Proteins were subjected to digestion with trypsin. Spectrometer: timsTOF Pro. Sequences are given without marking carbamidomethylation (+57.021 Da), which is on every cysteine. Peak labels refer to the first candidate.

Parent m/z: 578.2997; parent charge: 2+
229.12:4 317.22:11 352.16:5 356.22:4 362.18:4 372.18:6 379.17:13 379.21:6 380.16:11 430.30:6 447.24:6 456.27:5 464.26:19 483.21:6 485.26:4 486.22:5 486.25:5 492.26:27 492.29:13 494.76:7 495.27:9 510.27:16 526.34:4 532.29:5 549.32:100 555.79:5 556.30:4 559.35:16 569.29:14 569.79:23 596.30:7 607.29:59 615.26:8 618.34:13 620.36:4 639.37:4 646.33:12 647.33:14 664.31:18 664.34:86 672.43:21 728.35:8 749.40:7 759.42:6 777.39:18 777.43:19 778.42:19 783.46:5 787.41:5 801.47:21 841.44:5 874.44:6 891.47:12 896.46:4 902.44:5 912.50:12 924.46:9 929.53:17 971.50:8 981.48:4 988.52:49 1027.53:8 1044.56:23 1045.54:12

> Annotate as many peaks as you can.
549.32 -> y(5); 607.29 -> b(6); 569.79 -> p-NH3++; 1044.56 -> y(10); 664.31 -> b(7); 777.39 -> b(8); 569.29 -> p-H2O++; 492.29 -> y(4); 646.33 -> y(6)-NH3; 380.16 -> b(4); 924.46 -> b(9); 1027.53 -> y(10)-NH3; 749.40 -> a(8); 759.42 -> y(7)-NH3; 379.21 -> y(3); 352.16 -> a(4); 532.29 -> y(5)-NH3; 362.18 -> y(3)-NH3; 896.46 -> a(9); 981.48 -> b(10)

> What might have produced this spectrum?
[Gln->pyro-Glu]-QGPNLNGLFGR
Estimated confidence: secure, 99%